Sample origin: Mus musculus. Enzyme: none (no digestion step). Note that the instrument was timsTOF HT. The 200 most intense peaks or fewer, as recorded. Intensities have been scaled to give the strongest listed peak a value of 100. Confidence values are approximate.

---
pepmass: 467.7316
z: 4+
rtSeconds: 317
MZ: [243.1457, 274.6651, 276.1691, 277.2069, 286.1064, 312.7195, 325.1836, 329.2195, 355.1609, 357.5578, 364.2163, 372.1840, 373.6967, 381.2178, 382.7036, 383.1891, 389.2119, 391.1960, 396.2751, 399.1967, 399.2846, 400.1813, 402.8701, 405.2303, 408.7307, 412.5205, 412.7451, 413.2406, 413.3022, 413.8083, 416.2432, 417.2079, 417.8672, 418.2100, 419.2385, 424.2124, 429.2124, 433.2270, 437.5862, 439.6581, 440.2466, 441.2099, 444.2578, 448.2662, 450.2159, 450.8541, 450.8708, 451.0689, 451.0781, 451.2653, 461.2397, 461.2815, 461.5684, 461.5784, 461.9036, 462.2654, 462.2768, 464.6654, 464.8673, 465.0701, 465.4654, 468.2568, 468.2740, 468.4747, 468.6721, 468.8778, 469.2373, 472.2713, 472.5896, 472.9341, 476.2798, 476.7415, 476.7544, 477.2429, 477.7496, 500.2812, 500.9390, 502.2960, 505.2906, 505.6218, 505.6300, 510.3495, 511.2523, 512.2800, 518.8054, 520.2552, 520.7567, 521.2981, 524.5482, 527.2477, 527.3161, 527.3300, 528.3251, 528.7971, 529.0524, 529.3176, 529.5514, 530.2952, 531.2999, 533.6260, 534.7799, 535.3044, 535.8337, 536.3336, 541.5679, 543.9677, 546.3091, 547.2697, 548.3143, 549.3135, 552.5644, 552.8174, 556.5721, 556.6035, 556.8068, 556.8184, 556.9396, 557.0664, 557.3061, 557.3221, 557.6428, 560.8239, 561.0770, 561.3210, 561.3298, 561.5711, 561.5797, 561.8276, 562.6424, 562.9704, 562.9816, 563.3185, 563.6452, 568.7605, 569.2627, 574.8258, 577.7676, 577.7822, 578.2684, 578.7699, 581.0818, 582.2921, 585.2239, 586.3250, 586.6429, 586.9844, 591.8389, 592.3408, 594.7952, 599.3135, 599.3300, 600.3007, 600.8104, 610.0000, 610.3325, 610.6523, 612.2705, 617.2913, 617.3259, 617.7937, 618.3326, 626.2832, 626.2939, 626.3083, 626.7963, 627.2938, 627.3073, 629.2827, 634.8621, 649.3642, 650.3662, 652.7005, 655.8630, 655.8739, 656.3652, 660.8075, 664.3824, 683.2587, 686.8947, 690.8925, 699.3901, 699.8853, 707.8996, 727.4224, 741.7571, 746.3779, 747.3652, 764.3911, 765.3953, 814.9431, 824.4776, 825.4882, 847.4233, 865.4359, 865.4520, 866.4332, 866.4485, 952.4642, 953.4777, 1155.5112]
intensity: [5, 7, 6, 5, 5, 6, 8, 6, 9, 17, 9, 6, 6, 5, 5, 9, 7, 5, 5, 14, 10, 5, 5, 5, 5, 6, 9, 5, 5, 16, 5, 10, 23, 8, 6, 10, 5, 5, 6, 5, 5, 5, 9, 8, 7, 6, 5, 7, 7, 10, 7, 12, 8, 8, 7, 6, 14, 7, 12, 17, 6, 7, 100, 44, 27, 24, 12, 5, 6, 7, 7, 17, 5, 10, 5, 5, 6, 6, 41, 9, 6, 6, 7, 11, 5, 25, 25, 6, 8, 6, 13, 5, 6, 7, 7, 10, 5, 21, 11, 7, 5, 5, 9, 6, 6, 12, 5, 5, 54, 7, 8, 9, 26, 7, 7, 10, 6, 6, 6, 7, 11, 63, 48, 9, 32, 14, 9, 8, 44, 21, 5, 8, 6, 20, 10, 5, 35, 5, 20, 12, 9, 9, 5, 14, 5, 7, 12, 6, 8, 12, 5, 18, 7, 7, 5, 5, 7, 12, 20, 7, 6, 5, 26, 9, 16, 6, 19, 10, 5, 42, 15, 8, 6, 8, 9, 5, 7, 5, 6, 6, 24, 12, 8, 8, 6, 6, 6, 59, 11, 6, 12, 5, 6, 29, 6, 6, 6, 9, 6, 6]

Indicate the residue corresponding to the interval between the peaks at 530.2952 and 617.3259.
Subtraction gives 87.0307, which matches the residue mass of serine (S) (87.0320).

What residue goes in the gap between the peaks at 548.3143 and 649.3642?
With a residue mass of 101.0477, threonine (T) matches the gap of 101.0499.

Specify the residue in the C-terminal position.
Residue: threonine (T).

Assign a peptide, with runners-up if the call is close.
SIKSNSPDSSTDTSGKRT (99%)

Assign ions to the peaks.
274.6651 is y5++, 276.1691 is y2+, 325.1836 is y6++, 329.2195 is b3+, 373.6967 is y7-H2O++, 382.7036 is y7++, 416.2432 is b4+, 417.2079 is int(KSNS), 417.8672 is y12+++, 424.2124 is y8-H2O++, 433.2270 is y8++, 444.2578 is y4-NH3+, 450.2159 is b9-NH3++, 461.2815 is y4+, 476.7415 is y9++, 477.2429 is y9++ isotope, 502.2960 is a5+, 511.2523 is y10-H2O++, 512.2800 is b5-H2O+, 520.2552 is y10++, 520.7567 is y10++ isotope, 530.2952 is b5+, 531.2999 is b5+ isotope, 548.3143 is y5+, 549.3135 is y5+ isotope, 556.6035 is y16+++, 556.9396 is y16+++ isotope, 568.7605 is y11-H2O++, 569.2627 is y11-H2O++ isotope, 577.7676 is y11++, 578.2684 is y11++ isotope, 578.7699 is y11++ 2nd isotope, 599.3135 is b6-H2O+, 600.3007 is b6-NH3+, 617.2913 is y12-H2O++, 617.3259 is b6+, 617.7937 is y12-H2O++ isotope, 618.3326 is b6+ isotope, 626.2939 is y12++, 626.7963 is y12++ isotope, 627.2938 is y12++ 2nd isotope, 649.3642 is y6+, 650.3662 is y6+ isotope, 660.8075 is b13++, 746.3779 is y7-H2O+, 747.3652 is y7-NH3+, 764.3911 is y7+, 765.3953 is y7+ isotope, 847.4233 is y8-H2O+, 865.4359 is y8+, 866.4332 is y8+ isotope, 952.4642 is y9+

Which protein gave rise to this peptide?
Poly(A) RNA polymerase, mitochondrial (Mtpap, Q9D0D3), residues 563 to 580.

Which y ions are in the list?
y2, y4, y5, y6, y7, y8, y9, y10, y11, y12 and y16.